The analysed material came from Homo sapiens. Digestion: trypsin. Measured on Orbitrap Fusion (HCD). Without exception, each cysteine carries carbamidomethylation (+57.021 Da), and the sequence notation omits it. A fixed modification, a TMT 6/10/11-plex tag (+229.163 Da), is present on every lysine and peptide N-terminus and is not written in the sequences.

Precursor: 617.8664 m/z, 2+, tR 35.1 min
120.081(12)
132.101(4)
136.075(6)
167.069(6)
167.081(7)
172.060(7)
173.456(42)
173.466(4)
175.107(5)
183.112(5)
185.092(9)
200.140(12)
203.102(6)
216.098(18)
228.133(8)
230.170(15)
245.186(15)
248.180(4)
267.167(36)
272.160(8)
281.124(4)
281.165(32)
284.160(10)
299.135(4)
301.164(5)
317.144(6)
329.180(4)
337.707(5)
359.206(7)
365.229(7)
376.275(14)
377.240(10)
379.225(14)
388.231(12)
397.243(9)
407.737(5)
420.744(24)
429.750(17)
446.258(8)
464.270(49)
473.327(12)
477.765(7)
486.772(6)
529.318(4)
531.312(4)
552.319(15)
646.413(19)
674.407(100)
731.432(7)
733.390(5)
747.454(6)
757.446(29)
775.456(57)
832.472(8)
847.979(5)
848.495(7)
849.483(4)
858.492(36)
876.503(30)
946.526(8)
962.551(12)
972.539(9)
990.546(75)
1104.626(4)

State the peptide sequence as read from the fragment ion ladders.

The neutral mass of the precursor (m/z 617.8664, 2+) is 1233.718 Da.

Reading from the C-terminal end, the y series starts at water plus a proton (19.018):
y1 132.101: +113.083 = L/I
y2 245.186: +113.085 = L/I
y 858.492: +613.306 = a stretch of undetermined residues
MH+ exceeds the last y ion by 376.23, corresponding to F with the terminal +229.16

b ions read from the N-terminal end; the starting point is a proton (1.007):
b1 377.240: +376.233 = F with the terminal +229.16
b2 464.270: +87.030 = S
b4 674.407: +210.137 = possibly L/I + P (order not shown)
b5 775.456: +101.049 = T
b6 876.503: +101.047 = T
b7 990.546: +114.043 = N
MH+ less water exceeds the last b ion by 226.17, corresponding to tentatively L/I + L/I

These steps get as far as FS[gap 210.137]TTNLL, leaving the gaps open. Read L as L or I.

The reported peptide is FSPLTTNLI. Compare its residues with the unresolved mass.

- PL: calculated 210.137, observed 210.137
Peptide mass: 1233.717 Da (calculated).

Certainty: 0.99
Fragment assignments: y1 (132.101), y2 (245.186), y8 (858.492), b1 (377.240), b2 (464.270), b4 (674.407), b5 (775.456), b6 (876.503), b7 (990.546), b2-H2O (446.258), b5-H2O (757.446), b7-H2O (972.539), a4 (646.413), a7 (962.551), internal SP-H2O (167.081), internal TT-CO (175.107), internal SP (185.092), internal NL-CO (200.140), internal TT (203.102), internal TN (216.098), internal NL (228.133), internal TTN-H2O (299.135), internal TTN (317.144), internal TNL (329.180), immonium F (120.081), tag ion (230.170)